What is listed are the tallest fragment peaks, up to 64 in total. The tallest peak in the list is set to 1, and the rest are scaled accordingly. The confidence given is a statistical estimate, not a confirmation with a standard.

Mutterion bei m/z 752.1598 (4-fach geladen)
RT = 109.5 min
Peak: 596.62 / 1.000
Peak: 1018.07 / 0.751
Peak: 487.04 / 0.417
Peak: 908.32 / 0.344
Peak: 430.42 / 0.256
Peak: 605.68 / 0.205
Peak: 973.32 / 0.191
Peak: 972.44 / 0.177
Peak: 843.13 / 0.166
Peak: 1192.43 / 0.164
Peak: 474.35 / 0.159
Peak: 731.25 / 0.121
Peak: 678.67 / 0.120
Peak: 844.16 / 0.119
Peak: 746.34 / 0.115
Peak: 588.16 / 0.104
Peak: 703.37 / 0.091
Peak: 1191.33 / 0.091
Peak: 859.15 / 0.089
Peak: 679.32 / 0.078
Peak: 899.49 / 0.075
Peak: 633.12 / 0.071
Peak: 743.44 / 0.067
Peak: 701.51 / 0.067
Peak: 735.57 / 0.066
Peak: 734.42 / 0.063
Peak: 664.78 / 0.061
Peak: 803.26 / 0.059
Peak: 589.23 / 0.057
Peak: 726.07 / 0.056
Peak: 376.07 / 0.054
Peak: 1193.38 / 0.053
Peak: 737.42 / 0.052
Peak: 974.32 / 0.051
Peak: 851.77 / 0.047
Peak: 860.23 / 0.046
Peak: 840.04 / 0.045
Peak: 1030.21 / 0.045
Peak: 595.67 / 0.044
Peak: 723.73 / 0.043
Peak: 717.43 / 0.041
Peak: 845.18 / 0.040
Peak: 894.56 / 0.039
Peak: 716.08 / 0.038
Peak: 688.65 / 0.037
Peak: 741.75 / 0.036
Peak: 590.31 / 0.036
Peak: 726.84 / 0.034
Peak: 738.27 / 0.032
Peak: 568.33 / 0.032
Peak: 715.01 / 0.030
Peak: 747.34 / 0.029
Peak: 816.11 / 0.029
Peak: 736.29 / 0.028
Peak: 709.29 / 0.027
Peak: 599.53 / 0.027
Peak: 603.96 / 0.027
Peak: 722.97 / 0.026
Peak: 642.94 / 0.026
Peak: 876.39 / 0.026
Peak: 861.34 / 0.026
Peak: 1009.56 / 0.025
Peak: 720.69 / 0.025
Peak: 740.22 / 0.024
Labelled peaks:
376.07	y1 +K(+229.16)
588.16	y3 +PD
703.37	y4 +D
474.35	y6++ +PF
1191.33	y8 +PF
596.62	y8++
746.34	b5
859.15	b6 +L
972.44	b7 +L
487.04	b7++
908.32	b15++
747.34	b5 isotope
860.23	b6 isotope
Proposed peptides:
  (+229.16)-AIFANLLPGNSYNPIPFPFDPDK(+229.16) - 0.90
PTMs: a TMT 6/10/11-plex tag on the N-terminus and a TMT 6/10/11-plex tag on K23
Molecular formula: C138[13C]8H215N29[15N]2O37
Calculated mass: 3004.6104 Da
Error: -0.1 ppm
Source protein: 1-phosphatidylinositol 3-phosphate 5-kinase (Pikfyve, Q9Z1T6)
Location: 1625-1647
Neutral mass: 3004.610 Da

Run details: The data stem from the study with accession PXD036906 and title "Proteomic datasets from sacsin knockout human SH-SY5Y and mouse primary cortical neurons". The biological material was derived from Mus musculus. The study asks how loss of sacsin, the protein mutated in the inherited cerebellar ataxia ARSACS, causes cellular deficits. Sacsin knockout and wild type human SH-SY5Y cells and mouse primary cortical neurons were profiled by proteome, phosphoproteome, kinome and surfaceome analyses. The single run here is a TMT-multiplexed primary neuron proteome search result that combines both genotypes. Peptides were produced with trypsin as the protease. Fragmentation by CID. Fragments were measured at unit resolution, so match them within 0.5 m/z.